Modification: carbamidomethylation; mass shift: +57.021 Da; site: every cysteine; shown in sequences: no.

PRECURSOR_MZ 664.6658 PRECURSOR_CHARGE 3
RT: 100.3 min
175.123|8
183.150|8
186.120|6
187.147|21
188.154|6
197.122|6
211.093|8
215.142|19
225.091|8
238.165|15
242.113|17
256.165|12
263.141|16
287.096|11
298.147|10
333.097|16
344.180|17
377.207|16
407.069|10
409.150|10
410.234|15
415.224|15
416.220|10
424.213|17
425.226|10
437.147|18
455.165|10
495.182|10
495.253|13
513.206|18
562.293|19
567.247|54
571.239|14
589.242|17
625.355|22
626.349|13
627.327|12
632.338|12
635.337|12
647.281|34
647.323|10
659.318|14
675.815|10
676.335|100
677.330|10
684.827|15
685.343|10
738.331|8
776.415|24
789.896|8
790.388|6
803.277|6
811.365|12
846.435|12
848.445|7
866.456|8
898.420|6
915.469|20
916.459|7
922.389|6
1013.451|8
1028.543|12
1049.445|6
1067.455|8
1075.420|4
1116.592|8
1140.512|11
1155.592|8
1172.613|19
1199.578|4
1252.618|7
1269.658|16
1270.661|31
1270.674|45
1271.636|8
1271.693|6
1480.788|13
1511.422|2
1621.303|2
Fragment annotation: 377.207 is y_3 +TTR, 562.293 is y_5 +NA, 676.335 is y_6 +N, 846.435 is y_8 +AV, 1013.451 is y_9 +S[Phospho], 215.142 is b_2 +TL, 344.180 is b_3 +E, 415.224 is b_4 +A, 625.355 is b_6 +PL, 866.456 is b_9 +PGS, 659.318 is y_6-NH3, 915.469 is y_9-H3PO4, 1028.543 is y_10-H3PO4, 1172.613 is y_12-H3PO4, 1269.658 is y_13-H3PO4, 635.337 is y_13-H3PO4^2+, 675.815 is y_13-NH3^2+, 848.445 is b_9-H2O, 1199.578 is b_12-H2O, 187.147 is a_2, 242.113 is PGS internal
Suggested sequence: TLEAPLPGSLS[Phospho]AVNNATTR
P(correct): 0.99
PTMs: phosphorylation on S11; Theoretical neutral mass: 1990.9725 Da; Mass error: +1.5 ppm; Intensity explained: 35%; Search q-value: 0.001; Precursor neutral mass: 1990.976 Da; Residues whose order the peaks leave open: T1-L2, P5-L6, P7-S9, A12-V13, N15-A16, T17-R19

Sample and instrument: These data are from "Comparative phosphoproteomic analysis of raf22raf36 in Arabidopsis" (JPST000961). Source species: Arabidopsis thaliana. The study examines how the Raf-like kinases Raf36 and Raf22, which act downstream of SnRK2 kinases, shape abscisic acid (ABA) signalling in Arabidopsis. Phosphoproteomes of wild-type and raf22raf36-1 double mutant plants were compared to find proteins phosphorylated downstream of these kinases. Digestion of the proteins employed trypsin. MS/MS acquired on TripleTOF 5600.